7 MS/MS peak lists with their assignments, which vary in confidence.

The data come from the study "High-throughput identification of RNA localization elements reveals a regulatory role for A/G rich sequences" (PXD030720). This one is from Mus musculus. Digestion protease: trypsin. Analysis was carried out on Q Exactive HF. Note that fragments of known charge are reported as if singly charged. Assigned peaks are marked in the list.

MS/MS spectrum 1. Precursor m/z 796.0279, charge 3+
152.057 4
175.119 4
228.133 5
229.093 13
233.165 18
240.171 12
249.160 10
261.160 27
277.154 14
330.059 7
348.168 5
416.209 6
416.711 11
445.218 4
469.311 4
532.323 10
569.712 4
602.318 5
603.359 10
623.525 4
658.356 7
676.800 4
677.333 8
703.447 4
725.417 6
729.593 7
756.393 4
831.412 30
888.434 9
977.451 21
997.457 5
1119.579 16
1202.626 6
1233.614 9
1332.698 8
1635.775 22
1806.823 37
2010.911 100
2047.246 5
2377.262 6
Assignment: no peptide assigned

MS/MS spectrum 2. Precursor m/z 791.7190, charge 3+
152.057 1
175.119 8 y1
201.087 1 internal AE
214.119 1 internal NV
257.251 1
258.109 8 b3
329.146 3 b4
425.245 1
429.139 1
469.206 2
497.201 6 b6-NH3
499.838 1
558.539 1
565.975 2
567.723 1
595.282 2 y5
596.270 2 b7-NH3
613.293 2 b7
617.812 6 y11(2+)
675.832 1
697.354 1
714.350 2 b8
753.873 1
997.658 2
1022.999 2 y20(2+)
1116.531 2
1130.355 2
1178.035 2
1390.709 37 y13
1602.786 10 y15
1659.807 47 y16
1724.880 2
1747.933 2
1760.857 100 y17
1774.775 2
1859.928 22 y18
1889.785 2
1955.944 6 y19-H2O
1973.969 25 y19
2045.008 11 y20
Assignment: GAEAANVTGPDGVPVEGSR(+14.02)YAADR
Estimated confidence: doubtful
Other candidates: GAEAANVTGPDGVPVE(+14.02)GSRYAADR (doubtful); GAEAANVTGPDGVPVEGSRYAAD(+14.02)R (doubtful)

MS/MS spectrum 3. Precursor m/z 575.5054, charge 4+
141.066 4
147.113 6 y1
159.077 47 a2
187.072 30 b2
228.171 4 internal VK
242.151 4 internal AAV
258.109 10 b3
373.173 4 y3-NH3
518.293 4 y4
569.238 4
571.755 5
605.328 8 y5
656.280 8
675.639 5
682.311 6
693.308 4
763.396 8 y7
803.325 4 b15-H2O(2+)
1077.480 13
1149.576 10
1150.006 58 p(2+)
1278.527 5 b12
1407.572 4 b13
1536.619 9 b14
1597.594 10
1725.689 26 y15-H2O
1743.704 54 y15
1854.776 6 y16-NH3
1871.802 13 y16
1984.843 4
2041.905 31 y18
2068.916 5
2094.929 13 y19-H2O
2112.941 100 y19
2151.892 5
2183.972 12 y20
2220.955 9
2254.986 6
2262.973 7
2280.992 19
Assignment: DAAAVKPTENNEEESASKQDK with a calcium ion in place of two protons (+37.947 Da); the site is not settled
Estimated confidence: fairly confident
Protein: Eukaryotic translation initiation factor 5B (Eif5b, Q05D44)

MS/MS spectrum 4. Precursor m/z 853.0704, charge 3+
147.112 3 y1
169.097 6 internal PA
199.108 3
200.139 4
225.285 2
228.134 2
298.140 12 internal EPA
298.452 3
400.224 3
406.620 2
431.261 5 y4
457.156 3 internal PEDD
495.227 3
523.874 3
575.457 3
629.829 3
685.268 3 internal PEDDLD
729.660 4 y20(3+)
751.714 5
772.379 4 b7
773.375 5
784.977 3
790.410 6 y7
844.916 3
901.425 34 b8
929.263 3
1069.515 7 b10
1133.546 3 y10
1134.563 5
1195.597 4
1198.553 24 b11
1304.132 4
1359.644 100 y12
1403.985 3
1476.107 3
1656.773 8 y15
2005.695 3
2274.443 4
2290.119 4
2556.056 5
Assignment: KIESDAQEPAEPEDDLDIMLGNK
Estimated confidence: fairly confident
PTMs: none
Molecular formula: C107H173N27O43S
Calculated monoisotopic mass: 2556.1901 Da
Protein: Eukaryotic translation initiation factor 2 subunit 2 (Eif2s2, Q99L45)
Peptide ends: one end was not made by the enzyme

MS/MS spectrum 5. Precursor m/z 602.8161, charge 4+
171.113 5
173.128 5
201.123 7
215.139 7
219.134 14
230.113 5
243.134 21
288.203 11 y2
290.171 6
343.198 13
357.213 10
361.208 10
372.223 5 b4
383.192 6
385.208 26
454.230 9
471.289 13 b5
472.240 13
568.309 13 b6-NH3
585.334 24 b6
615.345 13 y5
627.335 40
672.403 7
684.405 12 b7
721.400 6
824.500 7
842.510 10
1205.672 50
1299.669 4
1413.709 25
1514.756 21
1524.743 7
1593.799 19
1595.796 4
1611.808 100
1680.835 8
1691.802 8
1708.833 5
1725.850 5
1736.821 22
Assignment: KGSVVNVN(+0.98)PTNTRAHSETPEIR via the M+1 peak
Estimated confidence: tentative
Other candidates: KGSVVNVNPTN(+0.98)TRAHSETPEIR via the M+1 peak (doubtful); KGSVVNVNPTNTRAHSETPEIR via the M+2 peak (doubtful)
Protein: Misshapen-like kinase 1 (Mink1, Q9JM52)

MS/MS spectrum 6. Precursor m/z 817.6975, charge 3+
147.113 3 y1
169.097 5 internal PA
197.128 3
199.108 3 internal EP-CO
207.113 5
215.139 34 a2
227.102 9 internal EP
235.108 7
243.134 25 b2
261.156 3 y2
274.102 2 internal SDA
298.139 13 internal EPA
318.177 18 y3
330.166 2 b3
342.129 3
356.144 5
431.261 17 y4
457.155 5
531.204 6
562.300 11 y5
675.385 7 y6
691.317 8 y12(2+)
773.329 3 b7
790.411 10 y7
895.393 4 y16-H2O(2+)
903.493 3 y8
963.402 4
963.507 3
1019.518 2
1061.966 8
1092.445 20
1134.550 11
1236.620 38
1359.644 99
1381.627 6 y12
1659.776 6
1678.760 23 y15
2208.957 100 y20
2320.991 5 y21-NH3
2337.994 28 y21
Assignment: IESDAQEPAEPEDDLDIMLGNK, carrying a sodium ion in place of a proton (+21.982 Da) at an undetermined site
Estimated confidence: fairly confident
Protein: Eukaryotic translation initiation factor 2 subunit 2 (Eif2s2, Q99L45)

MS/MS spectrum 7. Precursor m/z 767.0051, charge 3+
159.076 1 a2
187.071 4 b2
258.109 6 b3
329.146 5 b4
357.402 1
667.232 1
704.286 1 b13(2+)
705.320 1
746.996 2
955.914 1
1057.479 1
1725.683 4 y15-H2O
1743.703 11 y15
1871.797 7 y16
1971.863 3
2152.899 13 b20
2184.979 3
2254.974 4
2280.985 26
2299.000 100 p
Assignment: DAAAVKPTENNEEESASKQDK, carrying a calcium ion in place of two protons (+37.947 Da) at an undetermined site
Estimated confidence: tentative